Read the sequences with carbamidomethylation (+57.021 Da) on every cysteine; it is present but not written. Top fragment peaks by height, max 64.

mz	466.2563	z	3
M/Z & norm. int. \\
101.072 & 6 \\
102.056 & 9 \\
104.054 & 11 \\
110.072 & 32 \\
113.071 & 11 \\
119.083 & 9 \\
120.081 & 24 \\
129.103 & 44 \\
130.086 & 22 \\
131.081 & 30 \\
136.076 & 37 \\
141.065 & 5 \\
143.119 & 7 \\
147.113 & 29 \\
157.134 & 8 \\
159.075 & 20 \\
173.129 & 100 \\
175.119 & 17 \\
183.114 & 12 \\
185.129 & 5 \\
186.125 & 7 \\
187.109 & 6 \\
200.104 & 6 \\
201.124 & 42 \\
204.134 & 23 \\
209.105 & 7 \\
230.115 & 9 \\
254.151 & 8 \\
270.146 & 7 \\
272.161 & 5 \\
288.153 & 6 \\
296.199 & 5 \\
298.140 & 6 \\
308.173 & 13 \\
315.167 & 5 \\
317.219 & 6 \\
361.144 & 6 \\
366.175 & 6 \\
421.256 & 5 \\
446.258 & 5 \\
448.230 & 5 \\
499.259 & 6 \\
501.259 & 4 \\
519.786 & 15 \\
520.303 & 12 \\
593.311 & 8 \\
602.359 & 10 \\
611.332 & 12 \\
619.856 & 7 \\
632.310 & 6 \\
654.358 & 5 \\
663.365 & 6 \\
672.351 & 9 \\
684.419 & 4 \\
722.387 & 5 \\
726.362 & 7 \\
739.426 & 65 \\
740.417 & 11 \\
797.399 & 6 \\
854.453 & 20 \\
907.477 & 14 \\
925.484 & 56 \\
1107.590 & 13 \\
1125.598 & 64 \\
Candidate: ASLSLADHRELGK
Assignment confidence: almost certain, 99%
Theoretical neutral mass: 1395.7470 Da
Precursor error: +0.0 ppm
Intensity explained: 73%
Bonds covered: 12 of 12
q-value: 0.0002
Protein: Nck-associated protein 1 (Nckap1, P55161)
Location: 502-514
Protein's organism: Rattus norvegicus
Observed mass: 1395.747 Da
Order taken from the database: none
Explained peaks:
- 147.11: y1
- 204.13: y2
- 317.22: y3
- 446.26: y4
- 602.36: y5
- 739.43: y6
- 854.45: y7
- 925.48: y8
- 519.79: y9 2+
- 1125.60: y10
- 619.86: y11 2+
- 663.37: y12 2+
- 159.08: b2
- 272.16: b3
- 129.10: y1-H2O
- 130.09: y1-NH3
- 186.13: y2-H2O
- 187.11: y2-NH3
- 722.39: y6-NH3
- 907.48: y8-H2O
- 1107.59: y10-H2O
- 611.33: y11-NH3 2+
- 654.36: y12-H2O 2+
- 141.07: b2-H2O
- 254.15: b3-H2O
- 131.08: a2
- 157.13: int(LA-CO)
- 173.13: int(SL-CO)
- 183.11: int(SL-H2O)
- 185.13: int(LA)
- 201.12: int(SL)
- 270.15: int(SLS-H2O)
- 288.15: int(SLS)
- 102.06: imm(E)
- 110.07: imm(H)

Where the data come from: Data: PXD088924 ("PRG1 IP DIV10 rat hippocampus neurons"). Derived from Rattus norvegicus. Sample conditions: material: primary hippocampal neurons, immunoprecipitate; time: 10 days in vitro. The proteins were cleaved with trypsin. Data were collected on Q Exactive HF-X. Note that fragments of known charge are reported as if singly charged.